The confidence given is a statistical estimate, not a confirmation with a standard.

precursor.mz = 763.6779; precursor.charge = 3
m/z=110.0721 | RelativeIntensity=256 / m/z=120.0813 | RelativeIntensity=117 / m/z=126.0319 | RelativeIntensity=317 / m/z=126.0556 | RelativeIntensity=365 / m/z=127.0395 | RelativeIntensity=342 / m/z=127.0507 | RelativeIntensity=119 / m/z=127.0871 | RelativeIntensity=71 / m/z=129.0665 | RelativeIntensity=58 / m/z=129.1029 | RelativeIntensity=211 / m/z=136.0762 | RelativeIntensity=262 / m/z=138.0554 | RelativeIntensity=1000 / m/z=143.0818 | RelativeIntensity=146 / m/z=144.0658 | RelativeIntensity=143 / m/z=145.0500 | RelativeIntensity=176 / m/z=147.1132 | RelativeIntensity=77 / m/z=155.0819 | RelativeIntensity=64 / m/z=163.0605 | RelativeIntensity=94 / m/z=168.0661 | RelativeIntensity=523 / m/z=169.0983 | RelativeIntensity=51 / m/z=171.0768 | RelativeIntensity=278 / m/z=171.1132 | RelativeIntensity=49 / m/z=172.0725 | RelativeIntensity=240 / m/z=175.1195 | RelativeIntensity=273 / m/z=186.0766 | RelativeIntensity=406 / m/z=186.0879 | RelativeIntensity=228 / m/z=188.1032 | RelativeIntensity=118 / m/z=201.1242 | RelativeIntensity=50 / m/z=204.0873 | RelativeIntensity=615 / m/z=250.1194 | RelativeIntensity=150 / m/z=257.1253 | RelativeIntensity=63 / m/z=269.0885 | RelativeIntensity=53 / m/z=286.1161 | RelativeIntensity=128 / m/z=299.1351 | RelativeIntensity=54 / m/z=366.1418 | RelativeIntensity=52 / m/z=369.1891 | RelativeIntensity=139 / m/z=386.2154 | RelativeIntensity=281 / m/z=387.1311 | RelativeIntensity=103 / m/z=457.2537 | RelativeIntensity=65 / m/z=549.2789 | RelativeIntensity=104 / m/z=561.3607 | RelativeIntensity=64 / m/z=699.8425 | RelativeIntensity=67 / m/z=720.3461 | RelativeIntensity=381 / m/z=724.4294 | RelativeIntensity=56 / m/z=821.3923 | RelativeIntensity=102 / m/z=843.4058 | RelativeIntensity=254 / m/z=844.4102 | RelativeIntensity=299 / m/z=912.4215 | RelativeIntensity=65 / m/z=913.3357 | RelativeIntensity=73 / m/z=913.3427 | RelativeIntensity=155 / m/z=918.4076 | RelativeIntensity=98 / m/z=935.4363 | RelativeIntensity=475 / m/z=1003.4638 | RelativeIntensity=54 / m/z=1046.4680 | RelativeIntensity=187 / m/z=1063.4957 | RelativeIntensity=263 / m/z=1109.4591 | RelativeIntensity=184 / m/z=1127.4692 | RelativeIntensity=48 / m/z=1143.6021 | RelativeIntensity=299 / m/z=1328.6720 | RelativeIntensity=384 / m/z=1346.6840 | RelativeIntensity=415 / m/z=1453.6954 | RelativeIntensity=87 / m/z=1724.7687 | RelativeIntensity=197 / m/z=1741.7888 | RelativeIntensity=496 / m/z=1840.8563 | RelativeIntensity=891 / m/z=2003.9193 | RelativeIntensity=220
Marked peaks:
Imm-Y: 136.0762
b2: 172.0725
y1: 175.1195
b3-NH3: 269.0885
b3: 286.1161
y3-NH3: 369.1891
y3: 386.2154
y4: 549.2789
y6: 720.3461
y7: 821.3923
y16-NH3^2+: 912.4215
b8: 913.3427
y8-NH3: 918.4076
y8: 935.4363
y9-NH3: 1046.4680
y9: 1063.4957
b10-H2O: 1109.4591
b10: 1127.4692
y15-NH3: 1724.7687
y15: 1741.7888
y16: 1840.8563
y17: 2003.9193
Best match: GNNYVNNDITVQNTGNYPNR with a sodium ion in place of a proton (+21.982 Da) (unlocalised)
Estimated probability: 0.90
Other possibilities: nothing close
From protein: Sushi, von Willebrand factor type A, EGF and pentraxin domain-containing protein 1-like (A0A913XZ74) | Residues: 3104-3123 | Measured neutral mass: 2288.012 Da

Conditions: The sample material stems from Exaiptasia diaphana. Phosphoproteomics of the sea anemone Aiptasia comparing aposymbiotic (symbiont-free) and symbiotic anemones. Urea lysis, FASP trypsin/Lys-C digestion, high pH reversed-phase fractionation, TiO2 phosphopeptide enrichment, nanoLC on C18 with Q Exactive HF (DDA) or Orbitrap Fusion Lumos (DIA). The sample: material: whole anemones; extract: TiO2 phosphopeptide enrichment after high pH fractionation. Digested with trypsin. Charge deconvolution was applied to those fragments whose charge was readable.